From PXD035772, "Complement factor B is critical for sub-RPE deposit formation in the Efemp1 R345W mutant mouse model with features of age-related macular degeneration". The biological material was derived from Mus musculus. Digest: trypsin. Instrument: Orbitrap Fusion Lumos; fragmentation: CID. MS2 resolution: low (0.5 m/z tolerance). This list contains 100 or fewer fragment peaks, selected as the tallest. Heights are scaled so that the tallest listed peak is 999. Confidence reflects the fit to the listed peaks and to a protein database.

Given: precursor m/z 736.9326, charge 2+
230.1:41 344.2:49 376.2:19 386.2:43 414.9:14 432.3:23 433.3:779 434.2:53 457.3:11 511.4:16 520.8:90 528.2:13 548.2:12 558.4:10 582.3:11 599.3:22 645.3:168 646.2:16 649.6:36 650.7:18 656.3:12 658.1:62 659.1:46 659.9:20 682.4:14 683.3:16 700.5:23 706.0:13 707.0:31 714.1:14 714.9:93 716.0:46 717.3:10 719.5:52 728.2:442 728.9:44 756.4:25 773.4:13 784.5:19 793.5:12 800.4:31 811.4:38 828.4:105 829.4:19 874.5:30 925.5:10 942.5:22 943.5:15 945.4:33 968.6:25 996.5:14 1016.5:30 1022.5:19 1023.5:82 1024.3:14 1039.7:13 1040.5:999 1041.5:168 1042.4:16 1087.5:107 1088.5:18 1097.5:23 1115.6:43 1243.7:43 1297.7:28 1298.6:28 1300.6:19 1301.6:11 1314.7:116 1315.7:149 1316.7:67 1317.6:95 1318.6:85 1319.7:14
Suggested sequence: (+229.16)-RAAATQPDGK(+229.16), 0.99
PTMs: a TMT 6/10/11-plex tag on the N-terminus and a TMT 6/10/11-plex tag on K10 | Molecular formula: C57[13C]8H111N17[15N]2O19 | Monoisotopic mass: 1471.8513 Da | Intensity explained: 68% | Bond coverage: 9 of 9 | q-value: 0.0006 | Source protein: Staphylococcal nuclease domain-containing protein 1 (Snd1, Q78PY7) | Species: Mus musculus
Ion assignments: y1 = 376.2, y2 = 433.3, y3 = 548.2, y4 = 645.3, y6 = 874.5, y7 = 945.4, y8 = 1016.5, y9 = 1087.5, b1 = 386.2, b4 = 599.3, b5 = 700.5, b6 = 828.4, b7 = 925.5, b8 = 1040.5, b8++ = 520.8, b9 = 1097.5, y5-NH3 = 756.4, b6-NH3 = 811.4, b8-NH3 = 1023.5, a6 = 800.4, p-H2O++ = 728.2, y2 13C = 434.2, y4 13C = 646.2, b6 13C = 829.4, b8-NH3 13C = 1024.3, b8 13C = 1041.5, y9 13C = 1088.5